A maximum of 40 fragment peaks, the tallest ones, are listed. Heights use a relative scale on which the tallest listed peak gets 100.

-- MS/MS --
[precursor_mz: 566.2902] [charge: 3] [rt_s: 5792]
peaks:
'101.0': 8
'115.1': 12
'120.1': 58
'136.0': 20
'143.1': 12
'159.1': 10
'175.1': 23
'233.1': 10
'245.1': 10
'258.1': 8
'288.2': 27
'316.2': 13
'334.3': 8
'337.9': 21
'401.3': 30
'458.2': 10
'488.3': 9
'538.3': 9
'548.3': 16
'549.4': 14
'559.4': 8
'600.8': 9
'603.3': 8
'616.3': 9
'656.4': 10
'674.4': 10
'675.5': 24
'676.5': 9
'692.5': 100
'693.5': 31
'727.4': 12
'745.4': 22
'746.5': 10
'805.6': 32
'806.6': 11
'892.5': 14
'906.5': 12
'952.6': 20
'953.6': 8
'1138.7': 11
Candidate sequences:
1. AADEATGEFLQYILR: 99%
Modifications: none; Chemical formula: C76H117N19O25; Calculated mass: 1695.8468 Da; Error: +1.2 ppm; Bonds covered: 11 of 14; From protein: B-box zinc finger domain-containing protein (TGME49_242320, A0A125YZK2); Residues the ladder does not order: E4-A5, Q11-Y12
Annotated peaks:
115.1 a2
120.1 Imm-F
136.0 Imm-Y
143.1 b2
175.1 y1
258.1 b3
288.2 y2
401.3 y3
458.2 b5
559.4 b6
616.3 b7
674.4 y5-H2O
675.5 y5-NH3
676.5 y5-NH3 iso1
692.5 y5
693.5 y5 iso1
727.4 b8-H2O
745.4 b8
746.5 b8 iso1
805.6 y6
806.6 y6 iso1
892.5 b9
952.6 y7
953.6 y7 iso1
1138.7 y9

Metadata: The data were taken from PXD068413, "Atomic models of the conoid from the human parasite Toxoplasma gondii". The sample was obtained from Toxoplasma gondii. Enzyme used for proteolysis: trypsin. The instrument used was Orbitrap Eclipse. Fragment m/z values are accurate only to about 0.5.